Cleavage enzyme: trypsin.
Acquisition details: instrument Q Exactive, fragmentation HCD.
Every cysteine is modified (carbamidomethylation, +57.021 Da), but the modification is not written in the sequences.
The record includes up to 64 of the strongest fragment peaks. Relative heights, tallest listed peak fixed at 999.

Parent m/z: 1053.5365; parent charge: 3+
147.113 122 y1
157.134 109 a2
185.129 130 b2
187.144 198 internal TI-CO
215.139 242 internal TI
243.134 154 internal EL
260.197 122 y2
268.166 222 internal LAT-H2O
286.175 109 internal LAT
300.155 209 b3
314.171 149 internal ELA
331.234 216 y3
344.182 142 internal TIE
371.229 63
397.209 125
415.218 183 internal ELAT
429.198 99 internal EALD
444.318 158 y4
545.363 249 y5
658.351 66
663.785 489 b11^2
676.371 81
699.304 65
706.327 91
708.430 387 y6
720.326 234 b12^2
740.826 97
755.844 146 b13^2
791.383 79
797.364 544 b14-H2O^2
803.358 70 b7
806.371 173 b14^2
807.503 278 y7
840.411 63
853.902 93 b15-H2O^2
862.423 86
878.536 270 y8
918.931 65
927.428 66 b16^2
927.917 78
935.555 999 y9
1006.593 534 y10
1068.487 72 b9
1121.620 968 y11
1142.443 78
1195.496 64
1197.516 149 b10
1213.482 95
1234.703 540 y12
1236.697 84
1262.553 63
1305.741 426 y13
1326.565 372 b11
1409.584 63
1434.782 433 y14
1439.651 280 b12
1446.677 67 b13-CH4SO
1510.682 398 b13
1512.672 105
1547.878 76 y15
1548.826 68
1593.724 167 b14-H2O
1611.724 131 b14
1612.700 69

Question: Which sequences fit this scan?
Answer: LADVM(ox)EQHQEELATIEALDAGAVYTLALK 99%

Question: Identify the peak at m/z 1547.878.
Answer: Assignment for m/z 1547.878: y15, i.e. the last 15 residues (IEALDAGAVYTLALK), charge 1+.